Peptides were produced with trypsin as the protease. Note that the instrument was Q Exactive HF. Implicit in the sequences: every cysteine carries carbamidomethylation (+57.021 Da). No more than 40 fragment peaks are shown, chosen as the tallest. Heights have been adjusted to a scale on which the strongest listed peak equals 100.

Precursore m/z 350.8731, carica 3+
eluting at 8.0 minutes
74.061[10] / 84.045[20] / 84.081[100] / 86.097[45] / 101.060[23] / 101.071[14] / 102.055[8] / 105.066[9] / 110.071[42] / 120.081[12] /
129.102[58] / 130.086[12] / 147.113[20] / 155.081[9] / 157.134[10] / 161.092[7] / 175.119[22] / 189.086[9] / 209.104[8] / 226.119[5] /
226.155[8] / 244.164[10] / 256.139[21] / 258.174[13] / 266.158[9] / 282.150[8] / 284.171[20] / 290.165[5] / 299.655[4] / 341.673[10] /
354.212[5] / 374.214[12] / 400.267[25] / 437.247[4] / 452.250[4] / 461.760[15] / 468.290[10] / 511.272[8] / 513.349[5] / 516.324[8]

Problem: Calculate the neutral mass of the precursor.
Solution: The value is 1049.597 Da, the product of (m/z − 1.00728) and 3.

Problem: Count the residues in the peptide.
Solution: It contains 10 residues.

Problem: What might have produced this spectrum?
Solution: KPGATQALHK (confidence 99%)

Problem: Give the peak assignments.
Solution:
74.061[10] [y1^2] / 84.045[20] [immonium Q-NH3] / 84.081[100] [immonium K-NH3] / 86.097[45] [immonium L/I] / 101.060[23] [unassigned] / 101.071[14] [immonium Q] / 102.055[8] [unassigned] / 105.066[9] [b2-NH3^2] / 110.071[42] [immonium H] / 120.081[12] [unassigned] /
129.102[58] [y1-H2O] / 130.086[12] [y1-NH3] / 147.113[20] [y1] / 155.081[9] [unassigned] / 157.134[10] [unassigned] / 161.092[7] [unassigned] / 175.119[22] [unassigned] / 189.086[9] [unassigned] / 209.104[8] [unassigned] / 226.119[5] [PGA internal] /
226.155[8] [b2] / 244.164[10] [unassigned] / 256.139[21] [unassigned] / 258.174[13] [unassigned] / 266.158[9] [unassigned] / 282.150[8] [unassigned] / 284.171[20] [y2] / 290.165[5] [y5-NH3^2] / 299.655[4] [unassigned] / 341.673[10] [unassigned] /
354.212[5] [b4] / 374.214[12] [unassigned] / 400.267[25] [unassigned] / 437.247[4] [b5-H2O] / 452.250[4] [unassigned] / 461.760[15] [y9^2] / 468.290[10] [y4] / 511.272[8] [unassigned] / 513.349[5] [unassigned] / 516.324[8] [unassigned]

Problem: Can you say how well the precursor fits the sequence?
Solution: The calculated m/z comes out at 350.8733, for an error of -0.7 ppm.

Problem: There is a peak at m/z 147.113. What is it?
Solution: m/z 147.113 is labelled y1, which refers to the last residue (K), charge 1+.

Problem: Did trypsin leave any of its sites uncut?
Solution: The peptide contains none.